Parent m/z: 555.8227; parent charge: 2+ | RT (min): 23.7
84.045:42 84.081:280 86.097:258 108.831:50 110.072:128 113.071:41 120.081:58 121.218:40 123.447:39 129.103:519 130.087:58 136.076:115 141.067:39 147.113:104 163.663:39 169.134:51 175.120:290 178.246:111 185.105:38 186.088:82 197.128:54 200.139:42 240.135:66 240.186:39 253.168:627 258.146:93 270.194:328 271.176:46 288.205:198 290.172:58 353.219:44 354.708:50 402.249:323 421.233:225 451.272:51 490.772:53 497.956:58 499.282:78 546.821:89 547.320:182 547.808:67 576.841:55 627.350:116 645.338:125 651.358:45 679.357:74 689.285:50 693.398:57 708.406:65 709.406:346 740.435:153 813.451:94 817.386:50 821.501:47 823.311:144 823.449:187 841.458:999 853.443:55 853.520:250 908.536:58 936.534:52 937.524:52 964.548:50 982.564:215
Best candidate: KEIISHLE[+14.0157]K - 90%
Explained intensity: 38%
Cleavages seen: 7 of 8
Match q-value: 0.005
Measured neutral mass: 1109.631 Da
Fragment ions:
84.045,Imm-E-H2O
84.081,Imm-K-NH3
86.097,Imm-L/I
110.072,Imm-H
129.103,y1-H2O
130.087,y1-NH3
147.113,y1
240.135,b2-H2O
258.146,b2
290.172,y2
353.219,b3-H2O
354.708,b6(2+)
402.249,b7-H2O(2+)
451.272,int IISH
546.821,precursor-H2O(2+)
547.320,precursor-NH3(2+)
627.350,y5
708.406,b6
740.435,y6
821.501,b7
853.520,y7
964.548,b8
982.564,y8

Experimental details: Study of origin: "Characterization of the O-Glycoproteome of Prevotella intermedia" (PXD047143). Derived from Prevotella intermedia ATCC 25611 = DSM 20706. Cells lysed and fractionated; SDS-PAGE into 12 gel segments, in-gel trypsin digestion; Dionex UHPLC with Orbitrap Fusion Lumos, FAIMS, HCD/CID/ETD/EThcD. Conditions of this sample: strain: ATCC 25611. Proteolysis was carried out with trypsin. Mass spectrometer: Orbitrap Fusion Lumos.